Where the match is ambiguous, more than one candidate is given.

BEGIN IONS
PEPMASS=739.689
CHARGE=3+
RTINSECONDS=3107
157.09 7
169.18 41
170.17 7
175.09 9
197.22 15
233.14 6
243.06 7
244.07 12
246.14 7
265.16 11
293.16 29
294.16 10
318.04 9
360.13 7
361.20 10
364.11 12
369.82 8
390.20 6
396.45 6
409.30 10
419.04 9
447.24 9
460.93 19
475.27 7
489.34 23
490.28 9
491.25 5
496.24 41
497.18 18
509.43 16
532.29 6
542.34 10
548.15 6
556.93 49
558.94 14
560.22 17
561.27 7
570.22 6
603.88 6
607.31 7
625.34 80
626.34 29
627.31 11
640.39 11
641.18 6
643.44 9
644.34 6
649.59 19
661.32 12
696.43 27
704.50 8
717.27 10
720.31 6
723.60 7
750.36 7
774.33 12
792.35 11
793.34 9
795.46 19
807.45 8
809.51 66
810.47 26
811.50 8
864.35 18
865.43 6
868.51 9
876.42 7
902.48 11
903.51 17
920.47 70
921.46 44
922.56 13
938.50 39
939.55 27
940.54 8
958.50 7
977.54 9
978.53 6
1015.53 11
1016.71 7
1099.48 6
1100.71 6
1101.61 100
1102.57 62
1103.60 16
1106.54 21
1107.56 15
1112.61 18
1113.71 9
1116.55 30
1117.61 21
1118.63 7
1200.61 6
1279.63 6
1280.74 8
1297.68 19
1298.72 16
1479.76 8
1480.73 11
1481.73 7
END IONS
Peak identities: y(1)-H2O = 157.09, y(1) = 175.09, y(2) = 246.14, y(6)²⁺ = 369.82, y(3) = 409.30, y(4) = 496.24, y(4)+i = 497.18, b(9)²⁺ = 509.43, a(5) = 532.29, b(5)-H2O or y(9)-H2O²⁺ = 542.34, b(10)²⁺ = 558.94, b(5) = 560.22, b(5)+i = 561.27, y(5)-H2O = 607.31, y(5) = 625.34, y(5)+i = 626.34, b(11)²⁺ or y(11)-H2O²⁺ = 640.39, b(6)-H2O = 643.44, y(11)²⁺ = 649.59, b(6) = 661.32, b(7)-H2O = 774.33, b(7) = 792.35, y(7) = 809.51, y(7)+i = 810.47, b(8)-H2O = 902.48, b(8)-NH3 = 903.51, b(8) = 920.47, b(8)+i = 921.46, y(8) = 938.50, y(8)+i = 939.55, b(17)-H2O²⁺ = 977.54, y(9) = 1101.61, y(9)+i = 1102.57, b(10) = 1116.55, b(10)+i = 1117.61, y(10) = 1200.61, b(11) = 1279.63, y(11) = 1297.68, y(11)+i = 1298.72, b(13) = 1479.76
Call: IGPYETMQPVYEAIESYAR [0.99]
Modifications: none; Bonds covered: 14 of 18; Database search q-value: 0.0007; Protein's organism: Ruminiclostridium cellulolyticum; Measured neutral mass: 2216.045 Da; Specificity: one end was not made by the enzyme; Residues the ladder does not order: I1-E5

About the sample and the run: Sample conditions: organism: Ruminiclostridium cellulolyticum + Desulfovibrio vulgaris + Methanospirillum hungatei + Methanosaeta concilii; strain: H10 + Hildenborough + JF-1 + GP6; material: cells (quad-culture cell pellet); medium: modified VM medium with 10 g/L cellulose. Peptides were generated by digestion with trypsin. Spectra from LTQ Orbitrap Elite, fragmentation method HCD. Fragment tolerance: 0.5 m/z.